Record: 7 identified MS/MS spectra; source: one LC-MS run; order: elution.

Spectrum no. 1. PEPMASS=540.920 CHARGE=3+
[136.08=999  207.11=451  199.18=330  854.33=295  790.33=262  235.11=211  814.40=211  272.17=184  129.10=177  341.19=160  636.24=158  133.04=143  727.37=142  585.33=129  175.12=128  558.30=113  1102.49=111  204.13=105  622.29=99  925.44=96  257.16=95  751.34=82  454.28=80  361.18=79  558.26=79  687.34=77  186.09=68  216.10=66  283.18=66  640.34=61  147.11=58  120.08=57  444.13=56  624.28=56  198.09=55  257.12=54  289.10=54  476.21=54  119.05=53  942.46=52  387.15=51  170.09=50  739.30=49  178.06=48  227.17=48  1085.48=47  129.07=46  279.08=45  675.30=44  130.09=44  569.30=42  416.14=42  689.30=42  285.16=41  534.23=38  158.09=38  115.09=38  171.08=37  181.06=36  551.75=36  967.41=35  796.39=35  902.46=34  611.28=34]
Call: YAAGGVC[+57.0215]QSSADLHGK, 0.99
Fragment assignments:
[136.08=999(imm Y)  207.11=451(a2)  199.18=330(?)  854.33=295(?)  790.33=262(?)  235.11=211(b2)  814.40=211(y8)  272.17=184(?)  129.10=177(y1-H2O)  341.19=160(y3)  636.24=158(?)  133.04=143(imm C(cam))  727.37=142(y7)  585.33=129(?)  175.12=128(?)  558.30=113(?)  1102.49=111(y10)  204.13=105(y2)  622.29=99(?)  925.44=96(y9-NH3)  257.16=95(?)  751.34=82(?)  454.28=80(y4)  361.18=79(?)  558.26=79(?)  687.34=77(?)  186.09=68(internal AGG)  216.10=66(internal QS)  283.18=66(?)  640.34=61(y6)  147.11=58(y1)  120.08=57(?)  444.13=56(?)  624.28=56(?)  198.09=55(internal QS-H2O)  257.12=54(internal AAGG)  289.10=54(internal C[+57.0215]Q)  476.21=54(?)  119.05=53(?)  942.46=52(y9)  387.15=51(?)  170.09=50(?)  739.30=49(?)  178.06=48(?)  227.17=48(?)  1085.48=47(y10-NH3)  129.07=46(internal AG)  279.08=45(?)  675.30=44(?)  130.09=44(y1-NH3)  569.30=42(y5)  416.14=42(?)  689.30=42(?)  285.16=41(y5^2+)  534.23=38(?)  158.09=38(?)  115.09=38(?)  171.08=37(?)  181.06=36(?)  551.75=36(y10^2+)  967.41=35(?)  796.39=35(y8-H2O)  902.46=34(?)  611.28=34(?)]

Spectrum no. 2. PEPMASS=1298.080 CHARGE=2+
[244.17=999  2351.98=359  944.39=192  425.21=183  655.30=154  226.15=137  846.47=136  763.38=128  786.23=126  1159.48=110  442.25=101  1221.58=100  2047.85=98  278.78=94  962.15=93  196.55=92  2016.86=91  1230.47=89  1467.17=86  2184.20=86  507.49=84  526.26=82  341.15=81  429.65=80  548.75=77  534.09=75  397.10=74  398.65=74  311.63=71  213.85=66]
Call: STVHTESSDSQSQSIEETTTTDPK, 0.90
Fragment assignments:
[244.17=999(y2)  2351.98=359(b22)  944.39=192(b9)  425.21=183(b4)  655.30=154(b6)  226.15=137(y2-H2O)  846.47=136(?)  763.38=128(y7)  786.23=126(?)  1159.48=110(b11)  442.25=101(?)  1221.58=100(y11)  2047.85=98(?)  278.78=94(?)  962.15=93(?)  196.55=92(?)  2016.86=91(b19-H2O)  1230.47=89(?)  1467.17=86(?)  2184.20=86(?)  507.49=84(?)  526.26=82(b5)  341.15=81(?)  429.65=80(?)  548.75=77(?)  534.09=75(?)  397.10=74(?)  398.65=74(?)  311.63=71(?)  213.85=66(?)]

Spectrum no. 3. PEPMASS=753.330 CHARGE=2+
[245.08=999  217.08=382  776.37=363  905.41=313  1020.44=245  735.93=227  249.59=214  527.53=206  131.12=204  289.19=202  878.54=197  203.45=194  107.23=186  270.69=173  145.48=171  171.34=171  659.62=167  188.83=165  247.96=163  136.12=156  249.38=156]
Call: DELQDEMNNQAAK, 0.90
Fragment assignments:
[245.08=999(b2)  217.08=382(a2)  776.37=363(y7)  905.41=313(y8)  1020.44=245(y9)  735.93=227(?)  249.59=214(?)  527.53=206(?)  131.12=204(?)  289.19=202(y3)  878.54=197(?)  203.45=194(?)  107.23=186(?)  270.69=173(?)  145.48=171(?)  171.34=171(?)  659.62=167(?)  188.83=165(?)  247.96=163(?)  136.12=156(?)  249.38=156(?)]

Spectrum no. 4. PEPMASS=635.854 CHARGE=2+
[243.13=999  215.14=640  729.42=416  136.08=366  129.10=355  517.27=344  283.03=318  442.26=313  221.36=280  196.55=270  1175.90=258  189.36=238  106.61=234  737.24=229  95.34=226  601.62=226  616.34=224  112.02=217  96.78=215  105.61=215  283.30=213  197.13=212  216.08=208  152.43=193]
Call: LEIDAIVNAANK, 0.90
Fragment assignments:
[243.13=999(b2)  215.14=640(a2)  729.42=416(y7)  136.08=366(?)  129.10=355(y1-H2O)  517.27=344(y5)  283.03=318(?)  442.26=313(?)  221.36=280(?)  196.55=270(?)  1175.90=258(?)  189.36=238(?)  106.61=234(?)  737.24=229(?)  95.34=226(?)  601.62=226(?)  616.34=224(y6)  112.02=217(?)  96.78=215(?)  105.61=215(?)  283.30=213(?)  197.13=212(?)  216.08=208(?)  152.43=193(?)]

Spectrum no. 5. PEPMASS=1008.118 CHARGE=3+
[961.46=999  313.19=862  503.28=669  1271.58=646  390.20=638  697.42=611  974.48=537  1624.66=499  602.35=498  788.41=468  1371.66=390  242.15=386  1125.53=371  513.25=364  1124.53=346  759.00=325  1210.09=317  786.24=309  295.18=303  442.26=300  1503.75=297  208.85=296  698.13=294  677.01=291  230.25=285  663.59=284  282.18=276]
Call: QLAPGMVQQMQSVC[+57.0215]TDC[+57.0215]NGEGEVINEK, 0.90
Fragment assignments:
[961.46=999(?)  313.19=862(b3)  503.28=669(y4)  1271.58=646(?)  390.20=638(y3)  697.42=611(?)  974.48=537(y9)  1624.66=499(y14)  602.35=498(y5)  788.41=468(y7)  1371.66=390(?)  242.15=386(b2)  1125.53=371(?)  513.25=364(internal PGMVQ)  1124.53=346(?)  759.00=325(?)  1210.09=317(?)  786.24=309(?)  295.18=303(b3-H2O)  442.26=300(?)  1503.75=297(?)  208.85=296(?)  698.13=294(?)  677.01=291(?)  230.25=285(?)  663.59=284(?)  282.18=276(?)]
Probable second peptide in the scan: AIPTC[+57.0215]TVFYPSDAVSTER (2+, m/z 1007.49): b3 282.18, y9 961.46, y10 1124.53, y11 1271.58

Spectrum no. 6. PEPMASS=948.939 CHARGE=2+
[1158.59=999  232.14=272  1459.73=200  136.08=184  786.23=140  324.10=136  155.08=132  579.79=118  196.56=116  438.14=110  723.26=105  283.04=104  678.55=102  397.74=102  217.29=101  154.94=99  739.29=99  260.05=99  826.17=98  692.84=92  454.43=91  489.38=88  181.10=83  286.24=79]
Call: YC[+57.0215]NPGFPIGC[+57.0215]LVTADGR, 0.90
Fragment assignments:
[1158.59=999(y11)  232.14=272(y2)  1459.73=200(y14)  136.08=184(imm Y)  786.23=140(?)  324.10=136(b2)  155.08=132(internal PG)  579.79=118(y11^2+)  196.56=116(?)  438.14=110(b3)  723.26=105(?)  283.04=104(?)  678.55=102(?)  397.74=102(?)  217.29=101(?)  154.94=99(?)  739.29=99(b6)  260.05=99(?)  826.17=98(?)  692.84=92(?)  454.43=91(?)  489.38=88(?)  181.10=83(?)  286.24=79(?)]

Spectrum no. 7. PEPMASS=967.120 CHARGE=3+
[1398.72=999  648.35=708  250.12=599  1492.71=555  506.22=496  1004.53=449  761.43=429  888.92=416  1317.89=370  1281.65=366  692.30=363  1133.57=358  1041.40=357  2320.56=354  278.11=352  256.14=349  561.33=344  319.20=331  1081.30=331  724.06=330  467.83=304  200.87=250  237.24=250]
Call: NYLDWLTSMPWGTNSEENLSLETAK, 0.90
Fragment assignments:
[1398.72=999(?)  648.35=708(y6)  250.12=599(a2)  1492.71=555(y14)  506.22=496(b4)  1004.53=449(y9)  761.43=429(y7)  888.92=416(?)  1317.89=370(?)  1281.65=366(?)  692.30=363(b5)  1133.57=358(y10)  1041.40=357(?)  2320.56=354(?)  278.11=352(b2)  256.14=349(?)  561.33=344(y5)  319.20=331(y3)  1081.30=331(?)  724.06=330(?)  467.83=304(?)  200.87=250(?)  237.24=250(?)]

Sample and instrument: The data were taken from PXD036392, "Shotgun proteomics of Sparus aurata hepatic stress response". Taxon: Sparus aurata. For digestion, trypsin was used. The mass spectrometer used for acquisition was Q Exactive.